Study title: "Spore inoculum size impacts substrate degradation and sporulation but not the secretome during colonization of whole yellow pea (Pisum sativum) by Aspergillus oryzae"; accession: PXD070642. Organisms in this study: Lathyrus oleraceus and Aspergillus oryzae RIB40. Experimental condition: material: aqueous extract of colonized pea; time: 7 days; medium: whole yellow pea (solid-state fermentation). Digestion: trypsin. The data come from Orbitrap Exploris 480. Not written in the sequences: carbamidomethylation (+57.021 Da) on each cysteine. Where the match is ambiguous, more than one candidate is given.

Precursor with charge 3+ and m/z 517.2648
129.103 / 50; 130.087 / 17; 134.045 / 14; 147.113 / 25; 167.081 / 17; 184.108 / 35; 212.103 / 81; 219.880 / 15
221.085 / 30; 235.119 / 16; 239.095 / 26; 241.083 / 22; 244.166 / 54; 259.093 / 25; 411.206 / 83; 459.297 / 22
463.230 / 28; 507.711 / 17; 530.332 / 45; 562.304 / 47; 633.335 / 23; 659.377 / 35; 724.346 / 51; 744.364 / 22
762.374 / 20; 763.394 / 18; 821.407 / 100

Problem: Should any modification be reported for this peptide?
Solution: No modifications to list.

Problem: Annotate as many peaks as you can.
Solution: 147.113 (y1 +K), 244.166 (y2 +P), 459.297 (y4 +SK), 530.332 (y5 +A), 659.377 (y6 +E), 235.119 (b2 +HP), 463.230 (b4 +VE), 562.304 (b5 +V), 633.335 (b6 +A), 762.374 (b7 +E), 129.103 (y1-18), 130.087 (y1-17), 744.364 (b7-18)

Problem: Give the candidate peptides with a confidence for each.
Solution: HPVEVAEEEASKPK, probability 0.99

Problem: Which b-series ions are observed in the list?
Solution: b2, b4, b5, b6 and b7.

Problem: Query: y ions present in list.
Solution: y1, y2, y4, y5 and y6.